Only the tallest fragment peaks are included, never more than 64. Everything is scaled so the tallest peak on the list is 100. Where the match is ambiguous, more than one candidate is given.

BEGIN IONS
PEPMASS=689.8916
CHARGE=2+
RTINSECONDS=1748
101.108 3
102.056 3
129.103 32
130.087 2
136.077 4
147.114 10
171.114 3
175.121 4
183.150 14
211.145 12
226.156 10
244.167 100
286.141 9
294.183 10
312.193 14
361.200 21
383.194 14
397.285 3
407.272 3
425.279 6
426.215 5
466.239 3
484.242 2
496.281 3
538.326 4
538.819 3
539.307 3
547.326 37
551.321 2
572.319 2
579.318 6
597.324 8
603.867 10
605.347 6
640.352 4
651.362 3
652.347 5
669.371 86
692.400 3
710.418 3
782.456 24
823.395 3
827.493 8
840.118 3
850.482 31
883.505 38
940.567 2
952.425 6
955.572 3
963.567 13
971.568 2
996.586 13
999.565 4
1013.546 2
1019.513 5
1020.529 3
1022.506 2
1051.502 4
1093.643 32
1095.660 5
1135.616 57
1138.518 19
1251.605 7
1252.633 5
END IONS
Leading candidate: GDLPLTLPGRDPK [very strong, 99%]
Mods: none
Molecular formula: C61H103N17O19
Monoisotopic mass: 1377.7616 Da
Mass error: +5.1 ppm
Share of listed intensity explained: 74%
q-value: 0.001
From protein: DegT/DnrJ/EryC1/StrS aminotransferase family (DEACI_0259, A0A8S0VVJ4)
Position in protein: 265-277
Precursor neutral mass: 1377.769 Da
Termini: one end was not made by the enzyme
Stretches of unproven order: G1-D2, G9-D11
Fragment assignments:
101.108  immonium K
129.103  y1-H2O
130.087  y1-NH3
147.114  y1
183.150  internal LP-CO
211.145  internal LP
226.156  y2-H2O
244.167  y2
286.141  b3
294.183  internal PLT-H2O
312.193  internal PLT
383.194  b4
425.279  internal LPLT
426.215  internal PGRD
496.281  b5
547.326  y10++
572.319  y5
579.318  b6-H2O
597.324  b6
603.867  y11++
651.362  y6-H2O
652.347  y6-NH3
669.371  y6
692.400  b7-H2O
710.418  b7
782.456  y7
883.505  y8
996.586  y9
1093.643  y10
1135.616  b11

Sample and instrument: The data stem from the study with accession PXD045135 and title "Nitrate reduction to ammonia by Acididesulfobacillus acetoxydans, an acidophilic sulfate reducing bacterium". The sample analysed here came from Acididesulfobacillus acetoxydans. Recorded for this sample: strain: DSM 29876; material: cells; medium: anoxic basal medium with glycerol and yeast extract; time: mid-exponential phase; treatment: nitrate as electron acceptor (20 mM nitrate). The enzyme used for digestion was trypsin. Fragmentation: HCD; instrument: Orbitrap Exploris 480.